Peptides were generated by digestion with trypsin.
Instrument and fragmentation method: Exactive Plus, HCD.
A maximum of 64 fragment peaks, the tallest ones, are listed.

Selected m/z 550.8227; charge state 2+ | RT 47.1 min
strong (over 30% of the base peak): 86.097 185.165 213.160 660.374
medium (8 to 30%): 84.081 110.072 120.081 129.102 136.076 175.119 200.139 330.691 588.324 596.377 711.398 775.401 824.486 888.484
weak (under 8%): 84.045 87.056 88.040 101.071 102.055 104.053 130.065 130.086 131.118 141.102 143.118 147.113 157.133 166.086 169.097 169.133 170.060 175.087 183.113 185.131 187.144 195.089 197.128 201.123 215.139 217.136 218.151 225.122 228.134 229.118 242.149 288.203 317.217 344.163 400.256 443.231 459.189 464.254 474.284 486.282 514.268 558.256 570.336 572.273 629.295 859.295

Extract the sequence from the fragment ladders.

The neutral mass is 1099.631 Da for the 2+ precursor at m/z 550.8227.

y series, read from the C-terminus, beginning at water plus a proton (19.018):
y1 147.113: +128.095 = K
y2 218.151: +71.038 = A
y3 317.217: +99.066 = V
y4 464.254: +147.037 = M(+15.99)
y6 660.374: +196.120 = perhaps P + V (order unknown)
y7 775.401: +115.027 = D
y8 888.484: +113.083 = L/I
The last y ion falls 212.15 short of MH+, which corresponds to perhaps L/I + V (order unknown)

What the steps support is [212.15 Da]LD[196.120 Da]M[Oxidation]VAK; they leave the rest open. Each L may be isoleucine.

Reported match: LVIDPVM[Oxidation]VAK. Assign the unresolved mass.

Gap 212.15 -> LV (212.152)
Gap 196.120 -> PV (196.121)
The whole peptide comes to 1099.631 Da, against 1099.631 measured.

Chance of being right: 0.99
Peak identities: imm K-NH3 at 84.08, imm L/I at 86.10, imm D at 88.04, imm M at 104.05, y1-H2O at 129.10, y1-NH3 at 130.09, y1 at 147.11, internal PV-CO at 169.13, a2 at 185.17, internal PV at 197.13, y2-H2O at 200.14, y2-NH3 at 201.12, b2 at 213.16, y2 at 218.15, internal ID at 229.12, y3 at 317.22, y6^2 at 330.69, internal PVM[Oxidation] at 344.16, y4-CH4SO at 400.26, internal PVM[Oxidation]V at 443.23, internal DPVM[Oxidation] at 459.19, y4 at 464.25, internal PVM[Oxidation]VA at 514.27, y6-CH4SO at 596.38, y6 at 660.37, y7-CH4SO at 711.40, y7 at 775.40, y8-CH4SO at 824.49, y8 at 888.48